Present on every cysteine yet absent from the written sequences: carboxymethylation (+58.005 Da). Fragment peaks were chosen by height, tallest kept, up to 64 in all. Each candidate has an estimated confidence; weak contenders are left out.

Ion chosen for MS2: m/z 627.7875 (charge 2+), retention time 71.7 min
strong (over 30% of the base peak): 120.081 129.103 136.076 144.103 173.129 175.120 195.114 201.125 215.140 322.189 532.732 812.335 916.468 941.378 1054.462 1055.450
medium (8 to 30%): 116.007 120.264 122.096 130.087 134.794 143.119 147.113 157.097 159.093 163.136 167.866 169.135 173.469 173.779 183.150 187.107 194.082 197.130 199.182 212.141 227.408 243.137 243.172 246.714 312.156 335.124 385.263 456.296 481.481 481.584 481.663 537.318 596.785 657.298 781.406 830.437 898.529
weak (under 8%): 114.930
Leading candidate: SIIECVDDFR (confidence 99%)
Elemental formula: C53H83N13O20S
Bonds covered: 5 of 9
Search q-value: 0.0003
Precursor neutral mass: 1253.560 Da
Residues whose order the peaks leave open: S1-I2, C5-D8
Annotated peaks: 175.120: y1 | 322.189: y2 | 812.335: y6 | 941.378: y7 | 1054.462: y8 | 201.125: b2 | 173.129: a2 | 120.081: immonium F

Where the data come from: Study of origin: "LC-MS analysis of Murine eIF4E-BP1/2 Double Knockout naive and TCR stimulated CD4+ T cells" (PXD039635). The sample comes from Mus musculus. Proteins were digested with trypsin. The peptides were measured on Orbitrap Fusion.